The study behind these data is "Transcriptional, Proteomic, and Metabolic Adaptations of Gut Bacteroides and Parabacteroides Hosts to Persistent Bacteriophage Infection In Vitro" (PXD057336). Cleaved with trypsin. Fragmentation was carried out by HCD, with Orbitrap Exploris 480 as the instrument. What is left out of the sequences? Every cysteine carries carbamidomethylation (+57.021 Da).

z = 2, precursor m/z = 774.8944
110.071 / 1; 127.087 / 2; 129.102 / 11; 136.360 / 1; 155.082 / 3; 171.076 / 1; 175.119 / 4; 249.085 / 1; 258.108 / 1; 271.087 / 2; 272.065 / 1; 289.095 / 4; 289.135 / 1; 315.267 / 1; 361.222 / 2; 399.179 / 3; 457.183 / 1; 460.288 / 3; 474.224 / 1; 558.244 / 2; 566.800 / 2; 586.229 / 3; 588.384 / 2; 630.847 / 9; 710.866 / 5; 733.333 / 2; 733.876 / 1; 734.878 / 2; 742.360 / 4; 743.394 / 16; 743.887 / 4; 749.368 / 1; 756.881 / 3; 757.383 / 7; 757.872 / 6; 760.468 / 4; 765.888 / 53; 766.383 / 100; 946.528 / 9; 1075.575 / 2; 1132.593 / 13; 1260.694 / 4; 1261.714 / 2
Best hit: QCKGEGETAKVSVR
Match probability: 0.99
Could also be: none
PTMs: only the fixed ones | Formula: C62H109N21O23S | Mass error: +1.1 ppm | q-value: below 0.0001 | Order not shown by the fragments: G6-E7, T8-A9, S12-V13
Marked peaks: 175.119 = y1, 361.222 = y3, 460.288 = y4, 588.384 = y5, 760.468 = y7, 946.528 = y9, 1075.575 = y10, 1132.593 = y11, 566.800 = y11^2, 1260.694 = y12, 630.847 = y12^2, 710.866 = y13^2, 289.095 = b2, 271.087 = b2-H2O, 399.179 = b3-H2O, 457.183 = b4-NH3, 586.229 = b5-NH3, 765.888 = p-H2O^2, 766.383 = p-NH3^2, 289.135 = CK internal